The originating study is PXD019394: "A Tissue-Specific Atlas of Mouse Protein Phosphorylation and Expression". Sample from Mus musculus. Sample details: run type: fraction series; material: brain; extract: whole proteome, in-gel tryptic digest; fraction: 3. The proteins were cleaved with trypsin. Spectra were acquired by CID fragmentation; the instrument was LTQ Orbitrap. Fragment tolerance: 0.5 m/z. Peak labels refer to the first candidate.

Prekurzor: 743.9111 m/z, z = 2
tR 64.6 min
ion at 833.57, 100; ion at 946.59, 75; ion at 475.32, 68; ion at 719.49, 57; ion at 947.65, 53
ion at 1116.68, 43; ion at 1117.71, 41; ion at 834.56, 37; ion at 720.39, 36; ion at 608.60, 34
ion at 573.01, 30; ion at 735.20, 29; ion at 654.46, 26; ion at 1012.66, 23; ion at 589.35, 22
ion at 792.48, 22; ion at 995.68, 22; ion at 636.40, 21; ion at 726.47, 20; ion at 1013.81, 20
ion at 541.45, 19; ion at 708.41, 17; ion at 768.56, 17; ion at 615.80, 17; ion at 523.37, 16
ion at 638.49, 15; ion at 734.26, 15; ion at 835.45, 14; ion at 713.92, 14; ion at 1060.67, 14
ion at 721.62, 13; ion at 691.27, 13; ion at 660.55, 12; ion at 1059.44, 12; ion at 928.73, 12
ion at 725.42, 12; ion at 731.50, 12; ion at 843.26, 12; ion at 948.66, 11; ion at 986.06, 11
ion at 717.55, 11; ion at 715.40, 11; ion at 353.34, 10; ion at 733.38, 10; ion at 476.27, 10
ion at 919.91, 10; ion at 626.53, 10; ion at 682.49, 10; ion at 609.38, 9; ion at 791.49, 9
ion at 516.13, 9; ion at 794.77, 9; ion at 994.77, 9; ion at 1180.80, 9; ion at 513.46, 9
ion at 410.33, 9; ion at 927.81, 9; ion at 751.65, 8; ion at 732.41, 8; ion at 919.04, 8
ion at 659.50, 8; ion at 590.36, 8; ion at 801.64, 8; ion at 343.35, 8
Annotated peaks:
  833.57 y7
  946.59 y8
  475.32 y4
  719.49 y6
  947.65 y8 iso1
  1116.68 y10
  834.56 y7 iso1
  735.20 precursor-18(2+)
  654.46 b7
  1012.66 b10
  995.68 b10-17
  636.40 b7-18
  541.45 b6
  768.56 b8
  523.37 b6-18
  353.34 b4-18
  476.27 y4 iso1
  626.53 a7
  1180.80 b12
  513.46 a6
  410.33 b5-18
  343.35 a4
Peptide call: IGSIGIINPFPAC[Carbamidomethyl]K
Match confidence: very strong
Other possibilities: n/a
Mods: carbamidomethylation on C13
Calculated mass: 1485.8014 Da
Precursor error: +4.2 ppm
Explained intensity: 53%
Bond coverage: 6 of 13
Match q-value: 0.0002
Organism: Mus musculus
Neutral mass: 1485.808 Da
Order not fixed by the main ion series: I1-I4, G5-I6, P9-F10, P11-A12, C13-K14